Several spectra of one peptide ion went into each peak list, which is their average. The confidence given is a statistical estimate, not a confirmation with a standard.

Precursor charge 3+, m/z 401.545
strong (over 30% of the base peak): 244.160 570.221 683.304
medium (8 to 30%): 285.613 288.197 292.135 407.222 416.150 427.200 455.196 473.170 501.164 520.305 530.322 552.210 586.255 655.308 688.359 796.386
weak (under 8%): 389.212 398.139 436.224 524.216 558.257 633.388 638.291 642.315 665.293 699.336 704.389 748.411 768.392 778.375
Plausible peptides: {"PGHYDILYPK": 0.99}
Modified residues: none | Calculated mass: 1201.6132 Da | Bonds covered: 6 of 9
Peak assignments:
ion	m/z
y2	244.16
y3	407.22
y4	520.31
y5	633.39
y6	748.41
b3	292.14
b4	455.20
b5	570.22
b5++	285.61
b6	683.30
b7	796.39
y3-H2O	389.21
b5-H2O	552.21
b6-H2O	665.29
b7-H2O	778.38
a4	427.20
a6	655.31
a7	768.39
int HYD	416.15
int GHYD	473.17

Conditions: Sample source (organism): Zea mays. MS2 fragmentation method: CID.